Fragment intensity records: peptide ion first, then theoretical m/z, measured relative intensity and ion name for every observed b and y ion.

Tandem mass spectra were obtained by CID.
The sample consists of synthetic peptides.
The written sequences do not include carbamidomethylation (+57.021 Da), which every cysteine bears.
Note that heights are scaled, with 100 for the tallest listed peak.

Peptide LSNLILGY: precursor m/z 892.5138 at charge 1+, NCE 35
315.166 13 b_3
352.187 1 y_3
428.250 34 b_4
465.271 6 y_4
541.334 96 b_5
578.355 2 y_5
654.419 100 b_6
692.398 3 y_6
711.440 62 b_7

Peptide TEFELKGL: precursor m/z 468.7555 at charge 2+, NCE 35
189.123 6 y_2
231.098 49 b_2
317.218 5 y_3
353.710 6 y_6++
378.166 6 b_3
403.208 2 b_7++
430.302 8 y_4
507.209 4 b_4
559.345 12 y_5
620.293 6 b_5
706.413 100 y_6
748.388 7 b_6
805.409 3 b_7

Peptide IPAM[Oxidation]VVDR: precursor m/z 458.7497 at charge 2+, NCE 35
175.119 3 y_1
211.144 2 b_2
290.146 1 y_2
353.681 2 y_6++
389.214 3 y_3
402.208 100 y_7++
429.217 1 b_4
488.283 4 y_4
635.318 4 y_5
706.355 12 y_6
742.380 4 b_7
803.408 7 y_7